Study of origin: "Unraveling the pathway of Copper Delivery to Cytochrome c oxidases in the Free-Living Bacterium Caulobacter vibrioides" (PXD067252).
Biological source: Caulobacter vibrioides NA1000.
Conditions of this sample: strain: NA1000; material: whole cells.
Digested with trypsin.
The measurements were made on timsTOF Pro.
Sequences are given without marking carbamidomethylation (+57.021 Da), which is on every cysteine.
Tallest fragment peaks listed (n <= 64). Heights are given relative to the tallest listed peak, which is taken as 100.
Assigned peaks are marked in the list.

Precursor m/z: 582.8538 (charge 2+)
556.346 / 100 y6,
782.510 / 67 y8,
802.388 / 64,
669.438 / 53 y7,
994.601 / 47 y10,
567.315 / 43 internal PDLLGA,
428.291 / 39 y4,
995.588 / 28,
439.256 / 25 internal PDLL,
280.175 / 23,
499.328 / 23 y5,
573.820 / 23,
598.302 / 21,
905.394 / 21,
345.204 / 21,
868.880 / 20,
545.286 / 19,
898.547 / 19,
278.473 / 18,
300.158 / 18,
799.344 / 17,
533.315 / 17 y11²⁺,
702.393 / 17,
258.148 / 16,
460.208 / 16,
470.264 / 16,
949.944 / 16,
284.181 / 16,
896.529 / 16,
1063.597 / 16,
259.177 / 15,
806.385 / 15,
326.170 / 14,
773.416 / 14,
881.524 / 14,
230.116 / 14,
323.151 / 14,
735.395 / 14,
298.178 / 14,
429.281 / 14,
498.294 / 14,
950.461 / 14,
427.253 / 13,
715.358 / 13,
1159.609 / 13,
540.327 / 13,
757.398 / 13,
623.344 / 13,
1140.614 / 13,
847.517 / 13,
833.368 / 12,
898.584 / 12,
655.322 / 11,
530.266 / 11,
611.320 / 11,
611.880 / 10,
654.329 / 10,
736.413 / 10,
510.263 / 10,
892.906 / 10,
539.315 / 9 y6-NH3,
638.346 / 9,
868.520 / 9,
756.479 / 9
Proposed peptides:
1) VAPDLLGAPALK 99%
Modified residues: none
Chemical formula: C54H93N13O15
Intensity explained: 33%
Backbone bonds with an ion: 7 of 11
From protein: Uncharacterized protein (CCNA_01084, A0A0H3C8L3)
Location: 220-231
Protein's organism: Caulobacter vibrioides